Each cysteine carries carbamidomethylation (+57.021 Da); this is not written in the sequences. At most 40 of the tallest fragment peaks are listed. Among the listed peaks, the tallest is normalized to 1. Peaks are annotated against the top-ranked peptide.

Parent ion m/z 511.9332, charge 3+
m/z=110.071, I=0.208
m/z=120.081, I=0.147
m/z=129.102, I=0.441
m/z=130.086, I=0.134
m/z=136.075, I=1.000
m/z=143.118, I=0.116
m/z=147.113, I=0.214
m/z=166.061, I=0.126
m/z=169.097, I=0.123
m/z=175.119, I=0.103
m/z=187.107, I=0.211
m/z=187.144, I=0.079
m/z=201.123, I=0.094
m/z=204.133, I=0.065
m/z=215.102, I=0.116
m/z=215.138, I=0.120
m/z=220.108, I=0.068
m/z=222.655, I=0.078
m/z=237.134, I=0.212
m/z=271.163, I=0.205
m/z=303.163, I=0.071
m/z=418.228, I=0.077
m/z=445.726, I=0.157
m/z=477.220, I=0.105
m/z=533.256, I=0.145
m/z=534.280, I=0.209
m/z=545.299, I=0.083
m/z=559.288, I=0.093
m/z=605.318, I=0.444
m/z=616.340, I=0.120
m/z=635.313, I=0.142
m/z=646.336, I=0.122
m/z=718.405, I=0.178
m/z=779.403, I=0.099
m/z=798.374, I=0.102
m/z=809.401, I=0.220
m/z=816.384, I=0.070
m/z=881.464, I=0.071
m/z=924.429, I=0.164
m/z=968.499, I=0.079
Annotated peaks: 147.113 is y1 +K | 534.280 is y4 +CAR | 605.318 is y5 +A | 303.163 is y5^2 | 718.405 is y6 +L | 881.464 is y7 +Y | 968.499 is y8 +S | 237.134 is b2 +VH | 816.384 is b7 | 129.102 is y1-H2O | 130.086 is y1-NH3 | 635.313 is b6-H2O | 798.374 is b7-H2O | 201.123 is internal IS | 110.071 is Imm-H | 136.075 is Imm-Y
Potential peptides:
1. VHTDISYLACARK (secure)
Molecular formula: C66H108N20O20S; Monoisotopic mass: 1532.7769 Da; Explained intensity: 55%

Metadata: Recorded for this sample: organism: Homo sapiens; material: dental calculus (archaeological). Proteolysis was carried out with trypsin. Instrument used: Q Exactive Plus. Fragmentation used: HCD.